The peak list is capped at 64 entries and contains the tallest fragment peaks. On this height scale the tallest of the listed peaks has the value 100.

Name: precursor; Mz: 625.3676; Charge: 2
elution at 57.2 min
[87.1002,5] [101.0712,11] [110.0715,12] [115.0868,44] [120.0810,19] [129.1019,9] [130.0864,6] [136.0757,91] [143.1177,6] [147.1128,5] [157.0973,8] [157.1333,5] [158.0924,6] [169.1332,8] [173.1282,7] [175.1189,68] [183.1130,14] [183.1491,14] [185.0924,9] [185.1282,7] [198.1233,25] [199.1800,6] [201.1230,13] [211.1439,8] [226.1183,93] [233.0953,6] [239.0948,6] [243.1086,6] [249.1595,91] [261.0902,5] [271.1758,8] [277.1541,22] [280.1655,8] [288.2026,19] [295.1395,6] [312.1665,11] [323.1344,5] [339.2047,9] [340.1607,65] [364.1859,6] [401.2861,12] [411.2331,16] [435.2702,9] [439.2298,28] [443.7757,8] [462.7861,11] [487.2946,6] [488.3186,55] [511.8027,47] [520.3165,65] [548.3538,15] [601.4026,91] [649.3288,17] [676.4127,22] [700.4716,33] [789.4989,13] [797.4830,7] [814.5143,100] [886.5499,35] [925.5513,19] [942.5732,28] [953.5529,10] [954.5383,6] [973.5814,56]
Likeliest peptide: YISPLQLFIR
Est. probability: 0.99
Close rivals: -
Mods: none
Molecular formula: C61H96N14O14
Calculated mass: 1248.7230 Da
Matched intensity: 35%
Backbone bonds with an ion: 8 of 9
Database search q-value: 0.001
Assigned peaks:
136.0757,imm(Y)
249.1595,a2
175.1189,y1
973.5814,y8
886.5499,y7
277.1541,b2
676.4127,y5
288.2026,y2
120.0810,imm(F)
548.3538,y4
789.4989,y6
101.0712,imm(Q)
435.2702,y3
339.2047,PLQ internal
443.7757,y7^2
271.1758,y2-NH3
158.0924,y1-NH3
487.2946,y8^2
364.1859,b3

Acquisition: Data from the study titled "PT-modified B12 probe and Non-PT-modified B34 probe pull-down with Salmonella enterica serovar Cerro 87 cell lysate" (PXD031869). The sample comes from Salmonella enterica subsp. enterica serovar Cerro. Pull-down of proteins from Salmonella enterica serovar Cerro 87 lysate using biotinylated DNA probes with or without phosphorothioate (PT) modification. The design compares proteins bound to the PT-modified probe (B12) with those bound to the non-PT probe (B34), which has the same sequence. Protein digestion was performed with trypsin. The measurements were made on Q Exactive.